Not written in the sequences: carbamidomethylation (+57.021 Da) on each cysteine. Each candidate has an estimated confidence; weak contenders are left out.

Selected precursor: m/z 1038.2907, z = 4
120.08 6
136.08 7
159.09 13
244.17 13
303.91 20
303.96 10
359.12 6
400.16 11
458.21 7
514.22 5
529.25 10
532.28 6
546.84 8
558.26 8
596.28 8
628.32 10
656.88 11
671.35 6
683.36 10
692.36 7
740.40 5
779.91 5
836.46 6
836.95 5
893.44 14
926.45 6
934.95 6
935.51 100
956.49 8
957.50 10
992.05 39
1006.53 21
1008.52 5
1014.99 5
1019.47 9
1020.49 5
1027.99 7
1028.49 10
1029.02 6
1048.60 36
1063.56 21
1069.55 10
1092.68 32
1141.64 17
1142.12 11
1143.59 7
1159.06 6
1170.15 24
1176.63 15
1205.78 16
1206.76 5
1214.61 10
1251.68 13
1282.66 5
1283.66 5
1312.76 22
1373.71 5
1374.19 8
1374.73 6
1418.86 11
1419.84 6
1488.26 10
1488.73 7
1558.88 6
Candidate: DFHPVPSIIGINNDEYGWILPTIMDPAQKIEEITRK
Conf.: very likely, 90%
Modifications: none
Molecular formula: C189H293N47O56S
Error: +2.2 ppm
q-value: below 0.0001
Protein's organism: Mus musculus
Peak labels:
m/z 1312.76: y11
m/z 656.88: y11++
m/z 779.91: y13++
m/z 836.46: y14++
m/z 935.51: y16++
m/z 992.05: y17++
m/z 1048.60: y18++
m/z 1141.64: y19++
m/z 1170.15: y20++
m/z 1251.68: y21++
m/z 1373.71: y23++
m/z 400.16: b3
m/z 596.28: b5
m/z 893.44: b8
m/z 1006.53: b9
m/z 1063.56: b10
m/z 532.28: b10++
m/z 1176.63: b11
m/z 934.95: b17++
m/z 1027.99: b18++
m/z 1019.47: b18-NH3++
m/z 558.26: int(PTIMD)
m/z 120.08: Imm-F
m/z 136.08: Imm-Y
m/z 159.09: Imm-W
m/z 1028.49: b18++ 13C
Looks chimeric with: NDEELNKLLGGVTIAQGGVLPNIQAVLLPK, 3+, precursor 1038.59. Ions: y2 244.17, b3 359.12, b9 1069.55, y10 1092.68, b12 1282.66, y14 1418.86

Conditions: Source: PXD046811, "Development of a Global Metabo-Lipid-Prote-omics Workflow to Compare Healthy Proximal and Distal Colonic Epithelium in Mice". Taxon: Mus musculus. Conditions of this sample: genotype: wild type; health: healthy. Peptides were produced with trypsin as the protease. The mass spectrometer used was Q Exactive HF-X, with HCD as the fragmentation method.